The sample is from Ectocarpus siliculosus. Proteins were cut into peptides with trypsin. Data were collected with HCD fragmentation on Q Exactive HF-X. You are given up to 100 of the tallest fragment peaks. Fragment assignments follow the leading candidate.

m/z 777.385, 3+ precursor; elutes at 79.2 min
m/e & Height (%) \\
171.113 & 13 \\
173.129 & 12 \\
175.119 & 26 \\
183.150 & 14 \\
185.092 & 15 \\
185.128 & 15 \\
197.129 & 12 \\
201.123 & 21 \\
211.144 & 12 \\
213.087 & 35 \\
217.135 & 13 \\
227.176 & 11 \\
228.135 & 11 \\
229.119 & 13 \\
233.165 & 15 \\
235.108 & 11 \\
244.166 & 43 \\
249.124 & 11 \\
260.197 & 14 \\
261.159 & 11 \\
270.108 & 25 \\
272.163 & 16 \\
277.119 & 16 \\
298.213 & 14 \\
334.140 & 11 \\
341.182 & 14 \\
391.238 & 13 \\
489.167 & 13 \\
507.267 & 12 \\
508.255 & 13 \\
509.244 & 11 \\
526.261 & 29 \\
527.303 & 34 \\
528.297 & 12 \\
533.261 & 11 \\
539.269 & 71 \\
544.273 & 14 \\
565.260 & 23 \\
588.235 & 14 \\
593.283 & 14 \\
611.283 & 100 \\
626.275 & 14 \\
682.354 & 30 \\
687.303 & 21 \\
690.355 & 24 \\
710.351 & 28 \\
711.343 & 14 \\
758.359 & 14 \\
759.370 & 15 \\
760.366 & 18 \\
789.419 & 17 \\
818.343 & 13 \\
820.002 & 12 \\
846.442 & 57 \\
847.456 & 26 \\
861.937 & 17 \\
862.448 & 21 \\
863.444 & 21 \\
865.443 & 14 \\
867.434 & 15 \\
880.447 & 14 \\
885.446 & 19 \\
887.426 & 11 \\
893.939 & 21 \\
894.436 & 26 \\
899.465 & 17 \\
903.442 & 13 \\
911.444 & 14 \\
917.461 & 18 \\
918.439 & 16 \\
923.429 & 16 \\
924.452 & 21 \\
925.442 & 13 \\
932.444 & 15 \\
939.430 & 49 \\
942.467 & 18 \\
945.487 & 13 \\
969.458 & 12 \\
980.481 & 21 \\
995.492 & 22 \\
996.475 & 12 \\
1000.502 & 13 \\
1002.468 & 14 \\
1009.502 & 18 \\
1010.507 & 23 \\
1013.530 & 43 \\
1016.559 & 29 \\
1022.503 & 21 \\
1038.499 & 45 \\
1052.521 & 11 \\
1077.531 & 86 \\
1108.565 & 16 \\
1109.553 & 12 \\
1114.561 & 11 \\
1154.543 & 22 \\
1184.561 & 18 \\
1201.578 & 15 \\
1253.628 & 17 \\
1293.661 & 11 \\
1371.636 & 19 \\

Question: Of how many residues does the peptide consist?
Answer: The peptide has 22 residues.

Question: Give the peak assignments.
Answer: y2 +LK (260.197) | y3 +M (391.238) | y7 (865.443) | y8 +D (980.481) | y9 +P (1077.531) | y9^2 (539.269) | y16^2 (893.939) | b2 +LG (171.113) | b3 +T (272.163) | b6 +GSQ (544.273) | b9 +PPF (885.446) | b10 +G (942.467) | b12 +PD (1154.543) | b13 +V (1253.628) | y9-CH4SO (1013.530) | y9-CH4SO^2 (507.267) | y16-CH4SO^2 (861.937) | b6-H2O (526.261) | b9-H2O (867.434) | b10-H2O (924.452) | b10-NH3 (925.442) | b11-NH3 (1022.503) | a3 (244.166) | int(GPD) (270.108) | int(PDEM(+15.99)) (489.167) | int(PDEM(+15.99)V) (588.235) | int(PPFGPD) (611.283) | int(PDEM(+15.99)VV) (687.303) | y16^2+i (894.436)

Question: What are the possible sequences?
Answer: LGTGSQPPFGPDVPDEM(+15.99)VVMLK
Estimated probability: 95%

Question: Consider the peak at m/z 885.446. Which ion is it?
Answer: Assignment for m/z 885.446: b9, i.e. the first 9 residues (LGTGSQPPF), charge 1+.